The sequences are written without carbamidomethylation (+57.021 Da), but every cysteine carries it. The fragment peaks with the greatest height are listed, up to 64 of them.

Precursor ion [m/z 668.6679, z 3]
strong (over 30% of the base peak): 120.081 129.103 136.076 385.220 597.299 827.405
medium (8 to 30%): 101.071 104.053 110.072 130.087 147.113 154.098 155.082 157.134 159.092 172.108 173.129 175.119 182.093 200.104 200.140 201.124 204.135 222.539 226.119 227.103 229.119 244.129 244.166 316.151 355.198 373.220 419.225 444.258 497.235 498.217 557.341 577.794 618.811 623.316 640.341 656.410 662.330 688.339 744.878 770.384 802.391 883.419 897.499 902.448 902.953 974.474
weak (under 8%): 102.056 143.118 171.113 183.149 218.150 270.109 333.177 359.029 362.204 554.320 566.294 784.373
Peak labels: 147.113 = y1 +K; 204.135 = y2 +G; 362.204 = y4 +GT; 419.225 = y5 +G; 566.294 = y6 +F; 623.316 = y7 +G; 770.384 = y8 +F; 827.405 = y9 +G; 974.474 = y10 +F; 688.339 = y14++; 744.878 = y15++ +L; 802.391 = y16++ +D; 902.448 = y18++ +SL; 200.104 = b2 +QA; 129.103 = y1-H2O; 130.087 = y1-NH3; 182.093 = b2-H2O; 270.109 = b3-NH3; 497.235 = b5-H2O; 498.217 = b5-NH3; 883.419 = b9-H2O; 784.373 = b15-NH3++; 101.071 = a1; 172.108 = a2; 662.330 = precursor-H2O+++; 316.151 = internal-SLD; 120.081 = imm F; 902.953 = y18++ M+1
Proposed sequence: QASLDLGTDKFGFGFGGTGK at M+1
How sure: 0.90
Runners-up: n/a
Mods: none
Elemental formula: C90H135N23O29
Share of listed intensity explained: 47%
Cleavages seen: 13 of 19
Protein match: ATP-dependent RNA helicase DDX1 (DDX1, Q92499)
Residues: 153-172
Organism: Homo sapiens
Measured neutral mass: 2002.982 Da (M+1 peak)

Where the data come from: In terms of species, the sample is from Homo sapiens. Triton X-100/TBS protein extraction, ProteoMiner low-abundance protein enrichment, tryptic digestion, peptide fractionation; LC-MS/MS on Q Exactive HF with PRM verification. Sample conditions: material: kidney tissue; method: LC-MS/MS, Q Exactive HF. Tandem mass spectra were obtained by HCD.